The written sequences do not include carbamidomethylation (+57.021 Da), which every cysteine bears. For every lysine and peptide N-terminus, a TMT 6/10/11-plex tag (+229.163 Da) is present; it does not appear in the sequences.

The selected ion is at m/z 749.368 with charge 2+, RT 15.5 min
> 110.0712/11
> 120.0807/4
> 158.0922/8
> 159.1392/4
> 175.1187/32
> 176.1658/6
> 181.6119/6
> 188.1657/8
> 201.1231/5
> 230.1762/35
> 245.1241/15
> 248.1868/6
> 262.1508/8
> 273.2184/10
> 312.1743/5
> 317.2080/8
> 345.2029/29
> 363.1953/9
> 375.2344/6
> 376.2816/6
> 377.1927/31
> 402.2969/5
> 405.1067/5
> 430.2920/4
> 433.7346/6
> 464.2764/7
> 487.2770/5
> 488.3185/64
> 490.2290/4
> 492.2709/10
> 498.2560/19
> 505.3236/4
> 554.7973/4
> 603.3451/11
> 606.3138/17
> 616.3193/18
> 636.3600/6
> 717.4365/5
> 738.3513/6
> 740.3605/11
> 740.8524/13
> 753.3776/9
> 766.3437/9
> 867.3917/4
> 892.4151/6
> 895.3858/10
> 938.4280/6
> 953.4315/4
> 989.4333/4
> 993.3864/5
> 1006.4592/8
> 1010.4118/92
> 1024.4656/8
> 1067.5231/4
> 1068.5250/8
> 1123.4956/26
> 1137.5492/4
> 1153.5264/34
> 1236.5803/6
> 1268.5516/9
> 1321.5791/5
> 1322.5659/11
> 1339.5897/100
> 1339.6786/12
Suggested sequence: DFNCEDIISR
Probability correct: 0.99
Modifications: only the fixed ones; Elemental formula: C60[13C]4H101N16[15N]O22S; Calculated monoisotopic mass: 1496.7132 Da; Share of listed intensity explained: 53%; Bond coverage: 9 of 9; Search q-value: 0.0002; From protein: 3-oxoacyl-[acyl-carrier-protein] synthase 2 (fabF, P0AAI7); Organism: Escherichia coli; Precursor neutral mass: 1496.721 Da; Order taken from the database: none
Identified fragments:
ion	m/z
y1 +R	175.12
y2 +S	262.15
y3 +I	375.23
y4 +I	488.32
y5 +D	603.35
y7 +CE	892.42
y8 +N	1006.46
y9 +F	1153.53
b1 +D	345.20
b2 +F	492.27
b3 +N	606.31
b4 +C	766.34
b5 +E	895.39
b6 +D	1010.41
b7 +I	1123.50
b8 +I	1236.58
y1-NH3	158.09
y2-NH3	245.12
y8-NH3	989.43
b6-NH3	993.39
a1	317.21
a2	464.28
a5	867.39
prec-H2O²⁺	740.36
prec-NH3²⁺	740.85
int(IS)	201.12
int(CED)	405.11
F immonium	120.08
Apparently also in the isolation window: QEEHIELIASENYTSPR, charge 3, m/z 749.05; its peaks: b4 753.38, y8 953.43, y9 1024.47, y10 1137.55

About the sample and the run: organism=Escherichia coli. Conditions of this sample: strain: DH5-alpha; material: cell lysate digest; medium: LB broth. The digestion used trypsin. MS instrument: Orbitrap Fusion | fragmentation: HCD.